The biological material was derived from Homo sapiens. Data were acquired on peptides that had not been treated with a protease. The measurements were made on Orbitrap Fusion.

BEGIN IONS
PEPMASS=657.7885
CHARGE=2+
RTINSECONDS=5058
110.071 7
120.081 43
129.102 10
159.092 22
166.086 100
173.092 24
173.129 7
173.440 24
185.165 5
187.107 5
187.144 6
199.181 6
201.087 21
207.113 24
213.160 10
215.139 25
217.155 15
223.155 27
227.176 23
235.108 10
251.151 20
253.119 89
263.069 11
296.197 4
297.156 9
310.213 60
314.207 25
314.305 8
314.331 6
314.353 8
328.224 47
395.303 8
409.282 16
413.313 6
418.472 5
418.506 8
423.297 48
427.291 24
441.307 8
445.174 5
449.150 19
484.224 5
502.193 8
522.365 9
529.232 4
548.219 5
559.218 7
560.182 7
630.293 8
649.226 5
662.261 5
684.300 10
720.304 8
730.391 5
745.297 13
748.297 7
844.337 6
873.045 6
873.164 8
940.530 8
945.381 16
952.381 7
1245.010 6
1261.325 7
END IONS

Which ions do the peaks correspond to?
166.086 y1 +F
253.119 y2 +S
201.087 b2 +AE
502.193 b4 +WD
649.226 b5 +M[Oxidation]
748.297 b6 +V
235.108 y2-H2O
684.300 b6-CH4SO
844.337 b7-H2O
945.381 b8-H2O
173.092 a2
720.304 a6
449.150 WDM[Oxidation] internal
548.219 WDM[Oxidation]V internal
120.081 imm(F)
159.092 imm(W)

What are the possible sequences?
AEWDM[Oxidation]VNTVSF
Confidence: 99%

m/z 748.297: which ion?
That peak, m/z 748.297, is b6: the first 6 residues (AEWDMV), charge 1+.

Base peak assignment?
The ion observed at m/z 166.086 is y1. It represents the last residue (F), charge 1+.

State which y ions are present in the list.
y1 and y2.

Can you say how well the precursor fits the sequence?
Expected m/z 657.7872; deviation +2.0 ppm.